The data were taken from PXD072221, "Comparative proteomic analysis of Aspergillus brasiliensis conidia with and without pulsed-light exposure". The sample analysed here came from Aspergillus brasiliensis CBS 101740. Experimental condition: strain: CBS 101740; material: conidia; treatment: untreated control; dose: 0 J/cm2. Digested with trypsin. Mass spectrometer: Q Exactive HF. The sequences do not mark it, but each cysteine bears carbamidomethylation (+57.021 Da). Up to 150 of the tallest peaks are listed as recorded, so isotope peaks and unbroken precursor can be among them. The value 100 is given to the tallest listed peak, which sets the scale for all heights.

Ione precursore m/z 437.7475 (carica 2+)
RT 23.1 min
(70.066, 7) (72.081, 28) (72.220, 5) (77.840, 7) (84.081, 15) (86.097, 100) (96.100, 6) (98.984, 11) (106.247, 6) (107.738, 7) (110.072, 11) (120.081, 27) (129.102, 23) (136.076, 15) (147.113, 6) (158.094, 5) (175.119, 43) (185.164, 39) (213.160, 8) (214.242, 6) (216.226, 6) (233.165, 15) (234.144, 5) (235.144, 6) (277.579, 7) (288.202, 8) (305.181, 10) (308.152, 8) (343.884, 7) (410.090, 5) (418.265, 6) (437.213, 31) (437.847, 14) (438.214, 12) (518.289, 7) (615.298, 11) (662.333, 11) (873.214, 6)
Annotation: 147.11: y1; 234.14: y2; 305.18: y3; 418.27: y4; 662.33: y6; 213.16: b2; 129.10: y1-H2O; 185.16: a2; 72.08: imm(V); 84.08: imm(K-NH3); 86.10: imm(L/I)
Top hit: LVEDLASK
Posterior probability: 99%
Modified residues: none | Chemical formula: C38H67N9O14 | Calculated monoisotopic mass: 873.4807 Da | Precursor error: -0.3 ppm | Intensity explained: 46% | Cleavages seen: 5 of 7 | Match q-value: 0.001 | Protein: K Homology domain-containing protein (ASPBRDRAFT_249788, A0A1L9V1Q4) | Species: Aspergillus brasiliensis | Measured neutral mass: 873.480 Da | Residues whose order the peaks leave open: L1-V2, E3-D4